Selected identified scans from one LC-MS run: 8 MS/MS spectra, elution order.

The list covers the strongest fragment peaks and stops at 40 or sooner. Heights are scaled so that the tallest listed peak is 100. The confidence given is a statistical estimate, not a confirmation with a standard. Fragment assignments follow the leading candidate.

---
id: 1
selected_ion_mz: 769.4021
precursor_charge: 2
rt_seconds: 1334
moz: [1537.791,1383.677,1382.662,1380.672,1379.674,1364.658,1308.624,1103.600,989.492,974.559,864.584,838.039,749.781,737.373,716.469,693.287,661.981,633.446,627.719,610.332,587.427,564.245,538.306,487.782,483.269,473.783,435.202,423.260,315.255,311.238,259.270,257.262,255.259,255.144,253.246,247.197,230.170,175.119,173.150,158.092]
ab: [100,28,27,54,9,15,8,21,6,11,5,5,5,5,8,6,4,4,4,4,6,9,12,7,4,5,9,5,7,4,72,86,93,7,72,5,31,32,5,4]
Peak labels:
| m/z | ion |
|---|---|
| 158.092 | y1-NH3 |
| 175.119 | y1 |
| 230.170 | whole tag |
| 435.202 | y3 |
| 487.782 | b4++ |
| 564.245 | y4 |
| 587.427 | b1 |
| 693.287 | y5 |
| 716.469 | b2 |
| 974.559 | b4 |
| 1103.600 | b5 |
| 1537.791 | p |
Top candidate: (tmt)-K(tmt)EEEEMER
Reliability: highly likely
Precursor mass error: +2.4 ppm
Explained intensity: 30%

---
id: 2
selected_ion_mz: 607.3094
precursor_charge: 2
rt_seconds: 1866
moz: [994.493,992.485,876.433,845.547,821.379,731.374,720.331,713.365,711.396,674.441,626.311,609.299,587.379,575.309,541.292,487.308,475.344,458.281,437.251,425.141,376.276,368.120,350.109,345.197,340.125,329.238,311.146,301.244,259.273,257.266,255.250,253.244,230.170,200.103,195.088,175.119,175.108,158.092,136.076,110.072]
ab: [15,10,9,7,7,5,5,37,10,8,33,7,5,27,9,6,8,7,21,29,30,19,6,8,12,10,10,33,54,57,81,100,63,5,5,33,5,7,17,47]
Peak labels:
| m/z | ion |
|---|---|
| 136.076 | imm. Y |
| 158.092 | y1-NH3 |
| 175.119 | y1 |
| 230.170 | whole tag |
| 301.244 | a1 |
| 329.238 | b1 |
| 437.251 | y3 |
| 575.309 | p-CH4SO++ |
| 609.299 | y5 |
| 713.365 | b5-CH4SO |
| 720.331 | y6-H2O |
| 821.379 | y7-CH4SO |
| 876.433 | b6-CH4SO |
Top candidate: (tmt)-VM(ox)EGDYVR
Reliability: almost certain
Precursor mass error: +2.5 ppm
Explained intensity: 32%

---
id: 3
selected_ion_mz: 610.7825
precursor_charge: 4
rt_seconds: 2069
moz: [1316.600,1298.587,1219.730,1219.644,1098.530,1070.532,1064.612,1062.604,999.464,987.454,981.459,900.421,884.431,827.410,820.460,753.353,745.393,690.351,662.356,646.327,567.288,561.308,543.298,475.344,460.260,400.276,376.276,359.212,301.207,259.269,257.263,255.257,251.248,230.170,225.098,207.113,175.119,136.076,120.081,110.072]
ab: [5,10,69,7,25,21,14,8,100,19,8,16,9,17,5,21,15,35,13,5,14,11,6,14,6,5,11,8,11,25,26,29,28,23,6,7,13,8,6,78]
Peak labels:
| m/z | ion |
|---|---|
| 110.072 | imm. H |
| 120.081 | imm. F |
| 136.076 | imm. Y |
| 175.119 | y1 |
| 225.098 | internal SH |
| 230.170 | whole tag |
| 359.212 | b1 |
| 460.260 | b2 |
| 543.298 | b3-H2O |
| 561.308 | b3 |
| 567.288 | y5 |
| 662.356 | a4 |
| 690.351 | b4 |
| 753.353 | y7 |
| 827.410 | b5 |
| 884.431 | b6 |
| 900.421 | y8 |
| 987.454 | y9 |
| 999.464 | b7 |
| 1070.532 | a8 |
| 1098.530 | b8 |
| 1298.587 | b10-H2O |
| 1316.600 | b10 |
Top candidate: (tmt)-ETTEHGDVMSHSFGEGYATR
Reliability: almost certain
Precursor mass error: +1.8 ppm
Explained intensity: 62%

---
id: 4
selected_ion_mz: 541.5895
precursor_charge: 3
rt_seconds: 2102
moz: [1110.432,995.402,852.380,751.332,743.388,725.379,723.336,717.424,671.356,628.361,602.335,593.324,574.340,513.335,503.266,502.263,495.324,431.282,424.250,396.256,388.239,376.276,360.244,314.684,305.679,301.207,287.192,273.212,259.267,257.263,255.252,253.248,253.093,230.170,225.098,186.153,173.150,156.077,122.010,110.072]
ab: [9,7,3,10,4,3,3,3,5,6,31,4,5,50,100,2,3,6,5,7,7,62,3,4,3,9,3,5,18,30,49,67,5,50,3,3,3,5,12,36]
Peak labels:
| m/z | ion |
|---|---|
| 110.072 | imm. H |
| 225.098 | internal DH-CO |
| 230.170 | whole tag |
| 253.093 | internal DH |
| 273.212 | a1 |
| 301.207 | b1 |
| 305.679 | y3-H2O++ |
| 314.684 | y3++ |
| 360.244 | a2 |
| 376.276 | y1 |
| 388.239 | b2 |
| 495.324 | y2-H2O |
| 503.266 | b3 |
| 513.335 | y2 |
| 574.340 | a4 |
| 602.335 | b4 |
| 628.361 | y3 |
| 723.336 | a5 |
| 725.379 | y4-H2O |
| 743.388 | y4 |
| 751.332 | b5 |
| 995.402 | b7 |
| 1110.432 | b8 |
Top candidate: [+229.1629]-ASDVC[+45.9877]EDDHK[+229.1629]
Reliability: highly likely

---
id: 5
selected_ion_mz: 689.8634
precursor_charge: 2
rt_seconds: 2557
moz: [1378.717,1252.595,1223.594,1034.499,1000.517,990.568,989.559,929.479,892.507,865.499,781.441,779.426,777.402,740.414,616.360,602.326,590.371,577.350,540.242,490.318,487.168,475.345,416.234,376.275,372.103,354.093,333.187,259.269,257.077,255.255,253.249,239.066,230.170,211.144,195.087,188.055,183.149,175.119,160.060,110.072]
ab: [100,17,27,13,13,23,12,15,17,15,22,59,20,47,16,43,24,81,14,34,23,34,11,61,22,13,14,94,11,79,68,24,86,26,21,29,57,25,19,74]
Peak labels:
| m/z | ion |
|---|---|
| 175.119 | y1 |
| 230.170 | whole tag |
| 416.234 | b2 |
| 602.326 | y6 |
| 777.402 | b5 |
| 1034.499 | b8 |
| 1378.717 | p |
Top candidate: (tmt)-GEVFDGAEAVR
Reliability: highly likely
Precursor mass error: +2.3 ppm
Explained intensity: 21%

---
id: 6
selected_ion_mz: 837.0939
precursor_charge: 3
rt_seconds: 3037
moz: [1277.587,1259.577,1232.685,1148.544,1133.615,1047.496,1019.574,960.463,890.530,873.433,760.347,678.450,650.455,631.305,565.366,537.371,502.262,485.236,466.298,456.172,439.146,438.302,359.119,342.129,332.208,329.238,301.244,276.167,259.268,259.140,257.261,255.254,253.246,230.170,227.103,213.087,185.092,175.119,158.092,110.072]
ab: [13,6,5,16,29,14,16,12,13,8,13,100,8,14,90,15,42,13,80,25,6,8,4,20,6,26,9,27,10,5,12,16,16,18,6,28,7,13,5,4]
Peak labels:
| m/z | ion |
|---|---|
| 110.072 | imm. H |
| 158.092 | y1-NH3 |
| 175.119 | y1 |
| 185.092 | internal PD-CO |
| 213.087 | internal PD |
| 227.103 | internal EP |
| 230.170 | whole tag |
| 259.140 | y2-NH3 |
| 276.167 | y2 |
| 301.244 | a1 |
| 329.238 | b1 |
| 342.129 | internal PDE |
| 359.119 | internal DEN |
| 438.302 | a2 |
| 456.172 | internal PDEN |
| 466.298 | b2 |
| 485.236 | y4-NH3 |
| 502.262 | y4 |
| 537.371 | a3 |
| 565.366 | b3 |
| 631.305 | y5 |
| 650.455 | a4 |
| 678.450 | b4 |
| 760.347 | y6 |
| 873.433 | y7 |
| 890.530 | b6 |
| 960.463 | y8 |
| 1019.574 | b7 |
| 1047.496 | y9 |
| 1133.615 | b8 |
| 1148.544 | y10 |
| 1232.685 | b9 |
| 1259.577 | y11-H2O |
| 1277.587 | y11 |
Top candidate: (tmt)-VHVLPDENVETSSLEEPETR
Reliability: almost certain
Precursor mass error: +2.1 ppm
Explained intensity: 92%

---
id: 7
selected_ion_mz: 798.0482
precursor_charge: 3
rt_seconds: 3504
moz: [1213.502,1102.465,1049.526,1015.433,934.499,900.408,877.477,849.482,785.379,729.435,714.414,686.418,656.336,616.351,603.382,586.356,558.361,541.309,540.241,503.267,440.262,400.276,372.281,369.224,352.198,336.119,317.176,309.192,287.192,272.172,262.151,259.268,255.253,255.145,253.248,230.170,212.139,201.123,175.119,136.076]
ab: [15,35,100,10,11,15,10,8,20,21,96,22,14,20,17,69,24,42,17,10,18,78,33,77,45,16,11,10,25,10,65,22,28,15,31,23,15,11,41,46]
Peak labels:
| m/z | ion |
|---|---|
| 136.076 | imm. Y |
| 175.119 | y1 |
| 230.170 | whole tag |
| 255.145 | y2-NH3 |
| 262.151 | y5-H2O++ |
| 272.172 | y2 |
| 287.192 | b1 |
| 336.119 | internal YGD |
| 352.198 | y3-NH3 |
| 369.224 | y3 |
| 372.281 | a2 |
| 400.276 | b2 |
| 440.262 | y4 |
| 541.309 | y5 |
| 558.361 | a3 |
| 586.356 | b3 |
| 656.336 | y6 |
| 686.418 | a4 |
| 714.414 | b4 |
| 785.379 | y7 |
| 849.482 | a5 |
| 877.477 | b5 |
| 900.408 | y8 |
| 934.499 | b6 |
| 1015.433 | y9 |
| 1049.526 | b7 |
| 1102.465 | y10 |
| 1213.502 | y11-NH3 |
Top candidate: (tmt)-GIWQYGDIQSDDEDTAPPR
Reliability: almost certain
Precursor mass error: +1.9 ppm
Explained intensity: 82%

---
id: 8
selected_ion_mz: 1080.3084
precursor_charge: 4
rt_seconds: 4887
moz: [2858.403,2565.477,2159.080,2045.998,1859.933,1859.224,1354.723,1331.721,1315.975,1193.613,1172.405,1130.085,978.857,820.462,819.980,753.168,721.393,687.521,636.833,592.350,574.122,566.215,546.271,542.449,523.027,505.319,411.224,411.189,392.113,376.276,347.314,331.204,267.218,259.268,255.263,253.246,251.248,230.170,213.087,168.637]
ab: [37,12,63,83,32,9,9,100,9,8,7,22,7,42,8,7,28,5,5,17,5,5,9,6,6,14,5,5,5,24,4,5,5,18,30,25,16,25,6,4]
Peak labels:
| m/z | ion |
|---|---|
| 230.170 | whole tag |
| 376.276 | y1 |
| 505.319 | y2 |
| 546.271 | b3 |
| 592.350 | y3 |
| 721.393 | y4 |
| 820.462 | y5 |
| 1193.613 | b18++ |
| 1331.721 | b8 |
| 1859.933 | b13 |
| 2045.998 | b15 |
| 2159.080 | b16 |
| 2858.403 | b23 |
Top candidate: (tmt)-SNDADEIK(tmt)PSNTEGELVQEASNAVVEEAIVESEK(tmt)
Reliability: highly likely
Precursor mass error: +2.1 ppm
Explained intensity: 66%

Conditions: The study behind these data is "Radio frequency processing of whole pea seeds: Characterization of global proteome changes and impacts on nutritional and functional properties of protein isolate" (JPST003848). Sample species: Lathyrus oleraceus subsp. oleraceus. Sample conditions: material: seed protein isolate. The proteins had been digested by trypsin. The mass spectrometer used for acquisition was Q Exactive.